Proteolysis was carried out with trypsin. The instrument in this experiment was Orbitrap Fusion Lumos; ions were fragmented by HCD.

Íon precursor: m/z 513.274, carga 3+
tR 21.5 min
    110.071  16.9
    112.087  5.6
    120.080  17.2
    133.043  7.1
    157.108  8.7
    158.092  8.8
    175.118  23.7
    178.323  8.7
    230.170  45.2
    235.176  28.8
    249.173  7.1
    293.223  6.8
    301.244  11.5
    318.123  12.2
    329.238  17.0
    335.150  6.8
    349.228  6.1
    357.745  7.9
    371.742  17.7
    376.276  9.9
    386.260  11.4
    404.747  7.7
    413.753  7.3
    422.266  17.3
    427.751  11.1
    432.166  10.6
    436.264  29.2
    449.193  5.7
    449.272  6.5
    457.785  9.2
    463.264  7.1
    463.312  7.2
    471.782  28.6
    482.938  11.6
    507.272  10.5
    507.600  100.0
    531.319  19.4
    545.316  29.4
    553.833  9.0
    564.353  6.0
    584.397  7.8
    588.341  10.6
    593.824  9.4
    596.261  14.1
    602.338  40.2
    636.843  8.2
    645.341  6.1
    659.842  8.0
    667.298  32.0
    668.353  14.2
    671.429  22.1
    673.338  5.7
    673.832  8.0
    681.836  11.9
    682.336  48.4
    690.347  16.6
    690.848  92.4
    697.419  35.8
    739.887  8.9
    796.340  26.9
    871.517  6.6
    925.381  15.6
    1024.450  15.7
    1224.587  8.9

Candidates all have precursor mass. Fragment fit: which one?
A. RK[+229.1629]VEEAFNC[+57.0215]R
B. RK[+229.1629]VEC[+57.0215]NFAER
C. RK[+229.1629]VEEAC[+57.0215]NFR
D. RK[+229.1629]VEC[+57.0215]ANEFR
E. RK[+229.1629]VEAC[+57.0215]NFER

Choose A, RK[+229.1629]VEEAFNC[+57.0215]R.

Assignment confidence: almost certain
Interpreted peaks: {"imm(R-NH3)": 112.087, "imm(F)": 120.080, "imm(C(cam))": 133.043, "y1-H2O": 157.108, "y1-NH3": 158.092, "y1": 175.118, "whole tag": 230.170, "b2-NH3++": 249.173, "y2-NH3": 318.123, "y2": 335.150, "b4++": 371.742, "b5-NH3++": 427.751, "y3-NH3": 432.166, "b5++": 436.264, "y3": 449.193, "b6-NH3++": 463.264, "b6++": 471.782, "precursor-H2O+++": 507.272, "precursor-NH3+++": 507.600, "b7++": 545.316, "b8-NH3++": 593.824, "y4": 596.261, "b8++": 602.338, "y5": 667.298, "y6": 796.340, "b5": 871.517, "y7": 925.381, "y8": 1024.450}